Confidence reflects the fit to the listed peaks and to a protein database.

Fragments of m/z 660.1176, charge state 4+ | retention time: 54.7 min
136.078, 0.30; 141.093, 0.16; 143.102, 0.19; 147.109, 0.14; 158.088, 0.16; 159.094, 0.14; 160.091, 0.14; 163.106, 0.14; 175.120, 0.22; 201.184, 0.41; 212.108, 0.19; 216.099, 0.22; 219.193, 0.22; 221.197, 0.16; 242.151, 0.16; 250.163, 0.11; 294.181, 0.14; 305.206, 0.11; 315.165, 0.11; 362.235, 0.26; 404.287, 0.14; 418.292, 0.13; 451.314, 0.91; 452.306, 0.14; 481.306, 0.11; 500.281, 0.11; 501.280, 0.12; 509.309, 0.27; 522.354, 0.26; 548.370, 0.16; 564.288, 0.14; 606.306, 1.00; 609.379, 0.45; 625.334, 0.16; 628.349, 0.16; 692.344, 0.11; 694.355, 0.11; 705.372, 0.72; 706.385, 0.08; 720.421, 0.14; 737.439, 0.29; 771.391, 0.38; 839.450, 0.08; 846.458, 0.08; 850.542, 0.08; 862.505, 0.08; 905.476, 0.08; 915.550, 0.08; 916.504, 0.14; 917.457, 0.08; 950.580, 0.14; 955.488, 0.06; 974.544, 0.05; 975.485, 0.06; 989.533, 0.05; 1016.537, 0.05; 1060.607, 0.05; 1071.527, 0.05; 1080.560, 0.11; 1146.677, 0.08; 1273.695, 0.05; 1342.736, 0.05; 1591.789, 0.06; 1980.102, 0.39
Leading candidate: [+304.2054]-GEDVPLTEQTVSQVLQSAK[+304.2054] (confidence 0.99)
Modifications: an iTRAQ 8-plex tag on the N-terminus and an iTRAQ 8-plex tag on K19
Molecular formula: C100[13C]14H193N29[15N]2O39
Error: -2.6 ppm
Cleavages seen: 9 of 18
Source protein: Coatomer subunit zeta-1 (COPZ1, P61923)
Position in protein: 150-168
Taxon: Homo sapiens
Measured neutral mass: 2636.441 Da
Order not shown by the fragments: E2-D3, P5-T7, E8-V14
What each peak is:
136.078, 0.30 <unknown>; 141.093, 0.16 <unknown>; 143.102, 0.19 <unknown>; 147.109, 0.14 <unknown>; 158.088, 0.16 <unknown>; 159.094, 0.14 <unknown>; 160.091, 0.14 <unknown>; 163.106, 0.14 <unknown>; 175.120, 0.22 <unknown>; 201.184, 0.41 <unknown>; 212.108, 0.19 <unknown>; 216.099, 0.22 <unknown>; 219.193, 0.22 <unknown>; 221.197, 0.16 <unknown>; 242.151, 0.16 <unknown>; 250.163, 0.11 <unknown>; 294.181, 0.14 <unknown>; 305.206, 0.11 <unknown>; 315.165, 0.11 <internal VSQ>; 362.235, 0.26 <b1>; 404.287, 0.14 <unknown>; 418.292, 0.13 <unknown>; 451.314, 0.91 <y1>; 452.306, 0.14 <unknown>; 481.306, 0.11 <unknown>; 500.281, 0.11 <unknown>; 501.280, 0.12 <unknown>; 509.309, 0.27 <unknown>; 522.354, 0.26 <y2>; 548.370, 0.16 <unknown>; 564.288, 0.14 <unknown>; 606.306, 1.00 <b3>; 609.379, 0.45 <y3>; 625.334, 0.16 <unknown>; 628.349, 0.16 <unknown>; 692.344, 0.11 <unknown>; 694.355, 0.11 <unknown>; 705.372, 0.72 <b4>; 706.385, 0.08 <unknown>; 720.421, 0.14 <y4-NH3>; 737.439, 0.29 <y4>; 771.391, 0.38 <unknown>; 839.450, 0.08 <unknown>; 846.458, 0.08 <unknown>; 850.542, 0.08 <y5>; 862.505, 0.08 <unknown>; 905.476, 0.08 <unknown>; 915.550, 0.08 <unknown>; 916.504, 0.14 <unknown>; 917.457, 0.08 <unknown>; 950.580, 0.14 <unknown>; 955.488, 0.06 <unknown>; 974.544, 0.05 <unknown>; 975.485, 0.06 <unknown>; 989.533, 0.05 <unknown>; 1016.537, 0.05 <b7>; 1060.607, 0.05 <unknown>; 1071.527, 0.05 <unknown>; 1080.560, 0.11 <unknown>; 1146.677, 0.08 <y8-H2O>; 1273.695, 0.05 <unknown>; 1342.736, 0.05 <unknown>; 1591.789, 0.06 <unknown>; 1980.102, 0.39 <unknown>

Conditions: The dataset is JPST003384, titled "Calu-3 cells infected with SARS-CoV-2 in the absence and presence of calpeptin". Derived from Homo sapiens. The sample: strain: Calu-3; material: cells. Proteins were proteolysed with trypsin. Spectra from TripleTOF 5600.